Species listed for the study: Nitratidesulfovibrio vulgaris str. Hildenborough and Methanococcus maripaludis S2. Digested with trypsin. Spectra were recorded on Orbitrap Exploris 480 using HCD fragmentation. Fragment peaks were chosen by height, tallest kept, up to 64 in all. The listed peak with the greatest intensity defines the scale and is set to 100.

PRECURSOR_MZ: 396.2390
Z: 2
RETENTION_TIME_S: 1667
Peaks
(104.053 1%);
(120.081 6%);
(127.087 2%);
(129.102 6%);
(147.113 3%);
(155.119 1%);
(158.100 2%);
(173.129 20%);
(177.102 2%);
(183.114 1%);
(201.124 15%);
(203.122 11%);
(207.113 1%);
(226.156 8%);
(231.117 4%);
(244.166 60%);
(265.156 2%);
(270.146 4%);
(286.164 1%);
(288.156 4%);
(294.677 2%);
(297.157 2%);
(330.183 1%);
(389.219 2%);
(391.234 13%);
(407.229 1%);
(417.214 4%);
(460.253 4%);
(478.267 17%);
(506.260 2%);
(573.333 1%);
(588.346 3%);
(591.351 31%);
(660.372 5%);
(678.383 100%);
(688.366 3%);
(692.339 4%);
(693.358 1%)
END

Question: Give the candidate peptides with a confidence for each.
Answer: ISLSFPK
How sure: 0.99

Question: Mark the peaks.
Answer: {"120.081": "F immonium", "129.102": "y1-H2O", "147.113": "y1", "173.129": "a2", "183.114": "b2-H2O", "201.124": "b2", "226.156": "y2-H2O", "244.166": "y2", "270.146": "internal-SLS-H2O", "288.156": "internal-SLS", "391.234": "y3", "460.253": "y4-H2O", "478.267": "y4", "591.351": "y5", "660.372": "y6-H2O", "678.383": "y6"}

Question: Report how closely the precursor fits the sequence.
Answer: Against the calculated m/z of 396.2367, the error is +5.8 ppm.

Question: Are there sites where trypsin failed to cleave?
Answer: Zero.